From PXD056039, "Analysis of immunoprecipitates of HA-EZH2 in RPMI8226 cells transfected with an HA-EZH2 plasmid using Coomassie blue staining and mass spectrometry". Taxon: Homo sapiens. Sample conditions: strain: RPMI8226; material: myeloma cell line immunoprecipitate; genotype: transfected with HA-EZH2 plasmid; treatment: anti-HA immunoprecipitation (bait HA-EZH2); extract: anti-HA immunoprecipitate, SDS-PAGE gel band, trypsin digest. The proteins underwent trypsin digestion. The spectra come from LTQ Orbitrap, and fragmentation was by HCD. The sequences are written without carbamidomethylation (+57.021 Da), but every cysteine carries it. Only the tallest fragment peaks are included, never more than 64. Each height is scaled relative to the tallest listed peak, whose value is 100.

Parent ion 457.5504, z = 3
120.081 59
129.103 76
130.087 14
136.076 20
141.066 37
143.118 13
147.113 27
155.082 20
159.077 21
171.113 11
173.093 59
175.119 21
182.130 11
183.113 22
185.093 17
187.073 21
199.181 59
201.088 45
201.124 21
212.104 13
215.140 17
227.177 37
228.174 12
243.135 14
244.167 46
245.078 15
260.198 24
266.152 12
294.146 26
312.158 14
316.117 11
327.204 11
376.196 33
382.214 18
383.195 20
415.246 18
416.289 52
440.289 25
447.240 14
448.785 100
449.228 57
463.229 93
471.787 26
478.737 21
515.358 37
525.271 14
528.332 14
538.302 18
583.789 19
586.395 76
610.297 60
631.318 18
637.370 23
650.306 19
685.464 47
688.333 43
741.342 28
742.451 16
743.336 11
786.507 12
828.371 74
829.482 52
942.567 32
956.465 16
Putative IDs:
1. ADEVKSMFSSNR | high
PTMs: none
Molecular formula: C56H91N17O21S
Calculated monoisotopic mass: 1369.6296 Da
Precursor error: -0.2 ppm
Explained intensity: 26%
Backbone bonds with an ion: 10 of 11
Source protein: Histone-lysine N-methyltransferase EZH2 (EZH2, Q15910)
Residues: 35-46
Precursor neutral mass: 1369.629 Da
Stretches of unproven order: S10-N11
Annotated peaks:
120.08: immonium F
159.08: a2
175.12: y1
187.07: b2
316.12: b3
376.20: y3
463.23: y4
478.74: y8++
525.27: b5-H2O
583.79: y10-H2O++
610.30: y5
650.31: y11++
741.34: y6
828.37: y7
956.47: y8